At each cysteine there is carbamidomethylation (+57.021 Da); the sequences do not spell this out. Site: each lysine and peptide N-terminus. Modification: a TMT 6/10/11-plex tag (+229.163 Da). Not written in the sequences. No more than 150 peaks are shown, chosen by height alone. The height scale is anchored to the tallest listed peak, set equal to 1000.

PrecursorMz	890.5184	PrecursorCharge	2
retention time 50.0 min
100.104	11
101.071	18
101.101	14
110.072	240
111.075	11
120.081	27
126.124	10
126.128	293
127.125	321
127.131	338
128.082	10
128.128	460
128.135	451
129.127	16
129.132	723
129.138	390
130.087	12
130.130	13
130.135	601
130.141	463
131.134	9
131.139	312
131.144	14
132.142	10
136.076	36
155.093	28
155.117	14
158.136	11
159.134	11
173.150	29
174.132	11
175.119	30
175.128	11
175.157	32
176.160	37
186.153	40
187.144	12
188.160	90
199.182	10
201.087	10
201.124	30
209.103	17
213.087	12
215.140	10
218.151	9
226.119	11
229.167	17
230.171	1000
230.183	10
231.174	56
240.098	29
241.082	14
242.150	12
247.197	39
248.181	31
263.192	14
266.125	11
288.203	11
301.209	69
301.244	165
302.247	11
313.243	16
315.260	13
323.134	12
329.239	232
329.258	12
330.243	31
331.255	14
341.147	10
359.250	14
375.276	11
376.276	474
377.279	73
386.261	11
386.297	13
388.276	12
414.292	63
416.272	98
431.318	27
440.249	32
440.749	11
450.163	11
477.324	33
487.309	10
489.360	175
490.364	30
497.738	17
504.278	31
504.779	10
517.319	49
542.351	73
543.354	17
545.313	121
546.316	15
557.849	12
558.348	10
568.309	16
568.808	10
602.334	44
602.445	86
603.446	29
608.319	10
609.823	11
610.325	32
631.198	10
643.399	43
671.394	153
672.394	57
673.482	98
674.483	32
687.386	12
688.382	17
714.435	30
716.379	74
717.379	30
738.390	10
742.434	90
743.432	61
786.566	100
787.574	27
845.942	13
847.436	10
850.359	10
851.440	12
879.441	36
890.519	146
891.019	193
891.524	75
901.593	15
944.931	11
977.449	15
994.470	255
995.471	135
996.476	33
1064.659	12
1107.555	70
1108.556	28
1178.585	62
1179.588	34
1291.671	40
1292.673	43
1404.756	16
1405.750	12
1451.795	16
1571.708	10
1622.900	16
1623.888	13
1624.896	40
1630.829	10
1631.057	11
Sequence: VSEGNYDIALIK [0.99]
Formula: C75[13C]8H136N16[15N]2O24; Backbone bonds with an ion: 11 of 11; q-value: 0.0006; Protein match: Plasma kallikrein (Klkb1, P26262); Residues: 477-488; Neutral mass: 1779.022 Da; Residues the ladder does not order: none
Explained peaks: y1 = 376.276; y2 = 489.360; y3 = 602.445; y4 = 673.482; y5 = 786.566; y6 = 901.593; y7 = 1064.659; y11 = 1451.795; b1 = 329.239; b2 = 416.272; b3 = 545.313; b4 = 602.334; b5 = 716.379; b6 = 879.441; b7 = 994.470; b8 = 1107.555; b9 = 1178.585; b10 = 1291.671; b11 = 1404.756; y1-NH3 = 359.250; b7-NH3 = 977.449; a1 = 301.244; a2 = 388.276; a3 = 517.319; a5 = 688.382; parent^2 = 890.519; int. GNYD = 450.163; Imm-Y = 136.076; intact tag = 230.171; reporter = 126.124; reporter = 126.128; reporter = 127.125; reporter = 127.131; reporter = 128.128; reporter = 128.135; reporter = 129.127; reporter = 129.132; reporter = 129.138; reporter = 130.130; reporter = 130.135; reporter = 130.141; reporter = 131.134; reporter = 131.139; reporter = 131.144; reporter M+1 = 132.142; intact tag M+1 = 231.174; a1 M+1 = 302.247; b1 M+1 = 330.243; y1 M+1 = 377.279; y2 M+1 = 490.364; b3 M+1 = 546.316; y3 M+1 = 603.446; y4 M+1 = 674.483; b5 M+1 = 717.379; y5 M+1 = 787.574; parent^2 M+1 = 891.019; parent^2 M+2 = 891.524; b7 M+1 = 995.471; b7 M+2 = 996.476; b8 M+1 = 1108.556; b9 M+1 = 1179.588; b10 M+1 = 1292.673; b11 M+1 = 1405.750

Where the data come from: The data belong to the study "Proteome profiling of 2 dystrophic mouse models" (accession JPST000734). Source organism: Mus musculus. Protease: trypsin. Peptides were fragmented with HCD and the spectra were recorded on Q Exactive.